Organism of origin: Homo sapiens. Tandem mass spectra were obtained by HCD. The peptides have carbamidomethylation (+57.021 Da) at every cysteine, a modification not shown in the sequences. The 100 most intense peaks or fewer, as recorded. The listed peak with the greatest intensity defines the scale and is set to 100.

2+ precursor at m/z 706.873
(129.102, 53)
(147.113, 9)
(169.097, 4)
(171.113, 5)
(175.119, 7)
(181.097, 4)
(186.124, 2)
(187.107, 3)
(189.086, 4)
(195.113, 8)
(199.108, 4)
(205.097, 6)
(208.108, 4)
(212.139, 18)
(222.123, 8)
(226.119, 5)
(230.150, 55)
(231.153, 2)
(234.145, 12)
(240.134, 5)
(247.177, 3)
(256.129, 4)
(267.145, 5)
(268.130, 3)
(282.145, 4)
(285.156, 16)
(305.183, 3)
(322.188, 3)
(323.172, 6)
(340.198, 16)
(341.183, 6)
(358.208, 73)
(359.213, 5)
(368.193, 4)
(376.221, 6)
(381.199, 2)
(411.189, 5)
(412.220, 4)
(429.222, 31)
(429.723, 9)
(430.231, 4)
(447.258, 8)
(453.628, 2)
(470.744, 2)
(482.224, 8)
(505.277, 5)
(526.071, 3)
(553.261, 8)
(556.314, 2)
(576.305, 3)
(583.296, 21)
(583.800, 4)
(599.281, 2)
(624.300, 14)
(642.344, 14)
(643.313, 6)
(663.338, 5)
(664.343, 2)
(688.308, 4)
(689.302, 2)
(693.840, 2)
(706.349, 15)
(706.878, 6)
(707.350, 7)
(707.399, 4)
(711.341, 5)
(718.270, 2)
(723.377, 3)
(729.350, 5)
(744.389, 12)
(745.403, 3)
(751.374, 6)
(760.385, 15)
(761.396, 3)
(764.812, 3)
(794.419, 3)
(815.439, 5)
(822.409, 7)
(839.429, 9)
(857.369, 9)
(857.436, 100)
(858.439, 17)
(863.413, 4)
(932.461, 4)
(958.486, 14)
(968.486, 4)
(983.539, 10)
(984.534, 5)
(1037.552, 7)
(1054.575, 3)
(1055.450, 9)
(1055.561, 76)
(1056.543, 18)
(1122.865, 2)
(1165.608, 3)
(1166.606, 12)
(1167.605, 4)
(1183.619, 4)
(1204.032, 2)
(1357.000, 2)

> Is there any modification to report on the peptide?
No, there is none to report.

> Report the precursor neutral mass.
1411.731 Da = 2 × (m/z − 1.00728).

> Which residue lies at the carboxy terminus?
That is lysine (K).

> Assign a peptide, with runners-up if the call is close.
- TKQPTPPSEAAASK: 0.99

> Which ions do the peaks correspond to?
129.10: y1-H2O
147.11: y1
171.11: internal-PT-CO
181.10: internal-PT-H2O
195.11: internal-PP
199.11: internal-PT
212.14: b2-H2O
226.12: internal-QP
230.15: b2
231.15: b2 iso1
234.15: y2
282.15: internal-PPS
305.18: y3
340.20: b3-H2O
341.18: b3-NH3
358.21: b3
359.21: b3 iso1
376.22: y4
411.19: internal-PPSE
429.22: y9++
429.72: y9++ iso1
430.23: y5-NH3
447.26: y5
470.74: y10-H2O++
482.22: internal-PPSEA
553.26: internal-PPSEAA
556.31: b5
576.31: y6
583.30: y12-H2O++
583.80: y12-H2O++ iso1
663.34: y7
664.34: y7 iso1
706.88: prec++
760.39: y8
839.43: y9-H2O
857.44: y9
858.44: y9 iso1
958.49: y10

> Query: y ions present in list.
y1, y2, y3, y4, y5, y6, y7, y8, y9 and y10.

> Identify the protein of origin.
Kinectin (KTN1, Q86UP2), residues 149 to 162.